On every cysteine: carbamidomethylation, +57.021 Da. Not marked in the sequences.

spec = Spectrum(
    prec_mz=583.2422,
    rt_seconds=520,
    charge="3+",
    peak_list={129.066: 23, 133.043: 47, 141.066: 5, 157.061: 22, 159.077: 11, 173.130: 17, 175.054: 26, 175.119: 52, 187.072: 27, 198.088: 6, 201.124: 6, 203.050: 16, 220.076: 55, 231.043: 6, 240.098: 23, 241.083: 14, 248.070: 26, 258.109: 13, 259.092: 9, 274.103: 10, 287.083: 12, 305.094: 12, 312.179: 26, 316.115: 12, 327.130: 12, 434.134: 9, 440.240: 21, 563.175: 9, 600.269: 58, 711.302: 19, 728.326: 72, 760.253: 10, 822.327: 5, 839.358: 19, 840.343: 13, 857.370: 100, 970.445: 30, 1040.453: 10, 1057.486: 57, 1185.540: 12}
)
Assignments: y6 at 857.37 | y5 at 728.33 | y4 at 600.27 | y8 at 1057.49 | a2 at 220.08 | y1 at 175.12 | a1 at 133.04 | y7 at 970.45 | GE internal at 187.07 | y2 at 312.18 | b2 at 248.07 | EQ-H2O internal at 240.10 | y3 at 440.24 | y5-NH3 at 711.30 | y6-H2O at 839.36 | SL-CO internal at 173.13 | EE-H2O internal at 241.08 | EQ internal at 258.11 | y6-NH3 at 840.34 | y9 at 1185.54 | GEE internal at 316.12 | b3 at 305.09 | b3-H2O at 287.08 | GE-CO internal at 159.08 | SGE internal at 274.10 | b7-H2O at 760.25 | y8-NH3 at 1040.45 | b4 at 434.13 | EE internal at 259.09 | b5 at 563.18 | SL internal at 201.12
Ranked matches:
1. CSGEEQSLEQCQHR	99%
PTMs: only the fixed ones
Elemental formula: C66H106N24O28S2
Monoisotopic mass: 1746.7050 Da
Mass error: -0.1 ppm
Matched intensity: 87%
Bond coverage: 12 of 13
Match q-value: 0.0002
From protein: CD5 antigen-like (CD5L, O43866)
Residues: 315-328
Observed mass: 1746.705 Da
Order not fixed by the main ion series: C1-S2

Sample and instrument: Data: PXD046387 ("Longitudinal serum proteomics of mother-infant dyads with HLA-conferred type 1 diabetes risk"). The analysed material came from Homo sapiens. Digestion protease: trypsin. Spectra from Q Exactive HF, fragmentation method HCD.